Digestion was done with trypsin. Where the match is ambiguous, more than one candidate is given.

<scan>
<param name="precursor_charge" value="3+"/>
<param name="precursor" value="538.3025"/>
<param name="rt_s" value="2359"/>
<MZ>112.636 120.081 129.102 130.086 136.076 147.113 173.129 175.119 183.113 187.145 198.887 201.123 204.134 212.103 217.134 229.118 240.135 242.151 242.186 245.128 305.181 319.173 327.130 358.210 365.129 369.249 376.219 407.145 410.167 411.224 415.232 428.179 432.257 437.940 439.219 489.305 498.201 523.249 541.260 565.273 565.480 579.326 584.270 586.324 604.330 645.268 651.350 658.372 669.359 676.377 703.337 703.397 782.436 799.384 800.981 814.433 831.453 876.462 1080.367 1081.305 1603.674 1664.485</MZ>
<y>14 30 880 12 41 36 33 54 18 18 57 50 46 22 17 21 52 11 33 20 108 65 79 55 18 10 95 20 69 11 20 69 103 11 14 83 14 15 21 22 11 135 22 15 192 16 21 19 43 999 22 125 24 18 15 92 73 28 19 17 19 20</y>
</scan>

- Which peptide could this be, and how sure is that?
  IKPNDTIQVDIATGK
Match confidence: secure

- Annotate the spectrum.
  147.113: y1, 204.134: y2, 305.181: y3, 376.219: y4, 489.305: y5, 604.330: y6, 703.397: y7, 831.453: y8, 242.186: b2, 669.359: b6, 782.436: b7, 129.102: y1-H2O, 130.086: y1-NH3, 358.210: y4-H2O, 586.324: y6-H2O, 814.433: y8-NH3, 651.350: b6-H2O, 327.130: internal PND, 428.179: internal PNDT, 541.260: internal PNDTI

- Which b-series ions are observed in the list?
  b2, b6 and b7.